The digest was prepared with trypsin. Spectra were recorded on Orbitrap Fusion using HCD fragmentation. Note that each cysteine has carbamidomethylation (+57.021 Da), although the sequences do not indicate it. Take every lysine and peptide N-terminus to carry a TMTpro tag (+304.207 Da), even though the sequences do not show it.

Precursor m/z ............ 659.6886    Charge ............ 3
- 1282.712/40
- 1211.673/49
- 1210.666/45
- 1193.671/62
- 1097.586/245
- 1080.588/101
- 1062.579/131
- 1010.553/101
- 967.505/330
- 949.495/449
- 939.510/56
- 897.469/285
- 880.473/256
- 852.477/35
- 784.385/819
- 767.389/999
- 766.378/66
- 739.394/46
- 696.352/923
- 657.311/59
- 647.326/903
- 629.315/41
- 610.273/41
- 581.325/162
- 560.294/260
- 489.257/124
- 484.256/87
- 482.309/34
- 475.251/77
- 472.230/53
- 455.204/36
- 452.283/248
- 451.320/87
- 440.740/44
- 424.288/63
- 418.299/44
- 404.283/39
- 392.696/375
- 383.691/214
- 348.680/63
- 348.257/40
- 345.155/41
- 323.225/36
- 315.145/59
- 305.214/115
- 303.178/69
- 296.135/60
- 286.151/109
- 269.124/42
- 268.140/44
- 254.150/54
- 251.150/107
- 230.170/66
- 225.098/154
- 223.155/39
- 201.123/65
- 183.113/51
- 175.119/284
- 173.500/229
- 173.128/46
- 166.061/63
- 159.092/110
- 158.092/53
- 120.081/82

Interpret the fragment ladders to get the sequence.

With m/z 659.6886 and charge 3+, the precursor has a neutral mass of 1976.044 Da.

y ions, from the C-terminus, starting at water plus a proton (19.018):
y1 175.119: +156.101 = R
y2 303.178: +128.059 = Q
y3 489.257: +186.079 = W
y4 560.294: +71.037 = A
y5 647.326: +87.032 = S
y6 784.385: +137.059 = H
y7 897.469: +113.084 = L/I
y8 1010.553: +113.084 = L/I
y9 1097.586: +87.033 = S
y10 1210.666: +113.080 = L/I
Subtracting the last y ion from MH+: 766.39 = a gap, not read here

Reading the b ions from the N-terminus, with a proton (1.007) as the start:
b1 452.283: +451.276 = F with the terminal +304.21
b2 581.325: +129.042 = E
b3 696.352: +115.027 = D
b4 767.389: +71.037 = A
b5 880.473: +113.084 = L/I
b6 967.505: +87.032 = S
b7 1080.588: +113.083 = L/I
b8 1193.671: +113.083 = L/I

Answer: the peptide is FEDALSLIHSAWQR, with calculated mass 1976.044 Da. The steps do not tell L from I, so the letters chosen there are not shown by the ladders.

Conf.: 99%
Peak assignments: 120.081 -> imm(F); 158.092 -> y1-NH3+; 159.092 -> imm(W); 173.128 -> internal-LS-CO; 175.119 -> y1+; 183.113 -> internal-LS-H2O; 201.123 -> internal-LS; 223.155 -> internal-IH-CO; 225.098 -> internal-HS; 251.150 -> internal-IH; 286.151 -> y2-NH3+; 296.135 -> internal-HSA; 303.178 -> y2+; 305.214 -> whole tag; 315.145 -> internal-WQ; 345.155 -> internal-SAW; 383.691 -> y6-H2O++; 392.696 -> y6++; 424.288 -> a1+; 452.283 -> b1+; 472.230 -> y3-NH3+; 489.257 -> y3+; 560.294 -> y4+; 581.325 -> b2+; 629.315 -> y5-H2O+; 647.326 -> y5+; 696.352 -> b3+; 739.394 -> a4+; 766.378 -> y6-H2O+; 767.389 -> b4+; 784.385 -> y6+; 852.477 -> a5+; 880.473 -> b5+; 897.469 -> y7+; 939.510 -> a6+; 949.495 -> b6-H2O+; 967.505 -> b6+; 1010.553 -> y8+; 1062.579 -> b7-H2O+; 1080.588 -> b7+; 1097.586 -> y9+; 1193.671 -> b8+; 1210.666 -> y10+; 1211.673 -> y10+ isotope